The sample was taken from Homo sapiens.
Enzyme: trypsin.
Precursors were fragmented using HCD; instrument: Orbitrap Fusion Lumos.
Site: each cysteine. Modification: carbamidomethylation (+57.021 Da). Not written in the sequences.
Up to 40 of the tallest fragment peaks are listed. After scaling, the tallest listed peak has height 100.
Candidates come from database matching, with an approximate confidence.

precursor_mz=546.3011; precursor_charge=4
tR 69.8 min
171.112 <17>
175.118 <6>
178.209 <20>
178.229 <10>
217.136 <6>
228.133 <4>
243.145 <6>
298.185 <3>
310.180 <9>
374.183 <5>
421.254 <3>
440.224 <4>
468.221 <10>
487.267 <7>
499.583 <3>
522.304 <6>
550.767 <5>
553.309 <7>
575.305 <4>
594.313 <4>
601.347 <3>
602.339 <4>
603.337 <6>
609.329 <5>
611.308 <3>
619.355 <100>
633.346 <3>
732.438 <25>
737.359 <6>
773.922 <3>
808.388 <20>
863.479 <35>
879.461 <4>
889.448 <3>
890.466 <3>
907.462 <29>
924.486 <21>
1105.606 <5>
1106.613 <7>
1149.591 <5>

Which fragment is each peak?
175.118 → y_1+
421.254 → y_3+
522.304 → y_4+
619.355 → y_5+
310.180 → y_5++
732.438 → y_6+
863.479 → y_7+
1105.606 → y_8+
553.309 → y_8++
171.112 → b_2+
228.133 → b_3+
907.462 → b_10+
601.347 → y_5-H2O+
889.448 → b_10-H2O+
879.461 → a_10+
374.183 → int K[GG]M
487.267 → int K[GG]ML
1106.613 → y_8+ isotope

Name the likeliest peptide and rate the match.
1. GLGATTHPTAAVK[GG]MLPTFVR	99%